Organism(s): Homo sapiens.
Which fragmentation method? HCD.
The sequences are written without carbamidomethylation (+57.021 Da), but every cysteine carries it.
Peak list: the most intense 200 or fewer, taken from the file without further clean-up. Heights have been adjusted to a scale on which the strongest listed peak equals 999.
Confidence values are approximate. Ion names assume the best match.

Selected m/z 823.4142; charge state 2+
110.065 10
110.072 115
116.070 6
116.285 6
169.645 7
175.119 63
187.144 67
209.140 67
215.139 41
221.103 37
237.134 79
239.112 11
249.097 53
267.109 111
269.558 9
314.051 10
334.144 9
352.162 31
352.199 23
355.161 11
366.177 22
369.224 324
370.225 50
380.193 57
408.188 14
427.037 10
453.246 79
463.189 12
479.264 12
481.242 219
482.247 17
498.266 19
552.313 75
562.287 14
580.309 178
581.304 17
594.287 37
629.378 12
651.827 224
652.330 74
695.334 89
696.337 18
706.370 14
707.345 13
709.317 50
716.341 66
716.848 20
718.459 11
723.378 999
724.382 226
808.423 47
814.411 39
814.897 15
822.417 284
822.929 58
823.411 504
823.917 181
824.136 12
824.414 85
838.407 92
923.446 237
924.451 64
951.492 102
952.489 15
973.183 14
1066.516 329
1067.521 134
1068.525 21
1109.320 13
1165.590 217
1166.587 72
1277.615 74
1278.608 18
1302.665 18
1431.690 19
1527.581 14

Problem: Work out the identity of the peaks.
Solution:
723.378,y6
823.411,precursor^2+
1066.516,y9
369.224,y3
923.446,b8
724.382,y6 isotope
651.827,y11^2+
481.242,b4
1165.590,y10
823.917,precursor^2+ isotope
580.309,b5
1067.521,y9 isotope
110.072,imm(H)
267.109,EH internal
951.492,y8
838.407,y7
695.334,b6
824.414,precursor^2+ 2nd isotope
453.246,a4
237.134,HV internal
552.313,a5
652.330,y11^2+ isotope
1277.615,b11
1166.587,y10 isotope
209.140,HV-CO internal
187.144,a2
716.341,y12^2+
924.451,b8 isotope
175.119,y1
380.193,LEH internal
249.097,EH-H2O internal
370.225,y3 isotope
808.423,b7
215.139,b2
814.411,precursor-H2O^2+
352.162,HVD internal
352.199,y3-NH3
366.177,EHV internal
1068.525,y9 2nd isotope
716.848,y12^2+ isotope
498.266,y4
1431.690,y12
696.337,b6 isotope
1278.608,b11 isotope
482.247,b4 isotope
952.489,y8 isotope
814.897,precursor-NH3^2+
707.345,y12-H2O^2+
479.264,LEHV internal
239.112,EH-CO internal
355.161,PQE internal

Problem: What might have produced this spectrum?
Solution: TLEHVDLDPQEPPR
Probability correct: 99%
Runners-up: nothing close

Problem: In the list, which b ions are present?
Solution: b2, b4, b5, b6, b7, b8 and b11.